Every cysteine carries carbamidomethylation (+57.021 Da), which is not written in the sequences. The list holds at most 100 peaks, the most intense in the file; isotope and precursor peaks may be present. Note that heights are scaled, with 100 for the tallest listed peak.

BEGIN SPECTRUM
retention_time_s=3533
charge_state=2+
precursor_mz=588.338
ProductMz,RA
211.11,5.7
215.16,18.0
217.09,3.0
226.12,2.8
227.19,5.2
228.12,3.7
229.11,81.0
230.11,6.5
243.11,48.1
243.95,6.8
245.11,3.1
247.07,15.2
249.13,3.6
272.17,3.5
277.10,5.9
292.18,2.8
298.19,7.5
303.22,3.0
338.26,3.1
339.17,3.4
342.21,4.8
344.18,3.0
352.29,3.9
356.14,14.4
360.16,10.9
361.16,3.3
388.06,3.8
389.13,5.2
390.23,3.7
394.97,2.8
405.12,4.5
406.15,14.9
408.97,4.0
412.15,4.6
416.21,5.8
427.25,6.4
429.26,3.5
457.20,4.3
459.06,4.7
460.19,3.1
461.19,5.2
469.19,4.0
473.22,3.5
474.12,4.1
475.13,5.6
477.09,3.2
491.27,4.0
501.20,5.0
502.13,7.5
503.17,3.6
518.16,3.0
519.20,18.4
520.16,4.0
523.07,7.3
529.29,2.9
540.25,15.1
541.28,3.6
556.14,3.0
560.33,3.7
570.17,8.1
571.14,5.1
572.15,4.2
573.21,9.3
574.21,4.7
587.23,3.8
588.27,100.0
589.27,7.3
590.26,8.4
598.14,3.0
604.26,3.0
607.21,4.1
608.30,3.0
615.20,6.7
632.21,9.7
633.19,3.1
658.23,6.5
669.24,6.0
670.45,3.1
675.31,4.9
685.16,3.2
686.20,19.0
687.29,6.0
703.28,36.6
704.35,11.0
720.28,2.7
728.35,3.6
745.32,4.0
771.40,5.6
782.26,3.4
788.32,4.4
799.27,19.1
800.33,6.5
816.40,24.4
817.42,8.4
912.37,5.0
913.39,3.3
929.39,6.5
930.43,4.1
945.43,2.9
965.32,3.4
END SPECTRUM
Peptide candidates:
#1 AILNQYILEV (0.99)
Mods: none
Backbone bonds with an ion: 6 of 9
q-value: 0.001
Neutral mass: 1174.661 Da
Explained peaks:
229.11 → y2-H2O
247.07 → y2
298.19 → b3
360.16 → y3
361.16 → y3 isotope
412.15 → b4
473.22 → y4
540.25 → b5
541.28 → b5 isotope
686.20 → b6-NH3
687.29 → b6-NH3 isotope
703.28 → b6
704.35 → b6 isotope
816.40 → b7
817.42 → b7 isotope
929.39 → b8
930.43 → b8 isotope

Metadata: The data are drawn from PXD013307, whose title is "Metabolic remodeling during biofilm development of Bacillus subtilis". Taxonomy: Bacillus subtilis subsp. subtilis NCIB 3610 = ATCC 6051 = DSM 10. Sample conditions: strain: NCIB 3610; material: pellicle biofilm cells; time: 28 h. Enzyme: trypsin. The fragmentation method was HCD. Fragment tolerance: 0.5 m/z.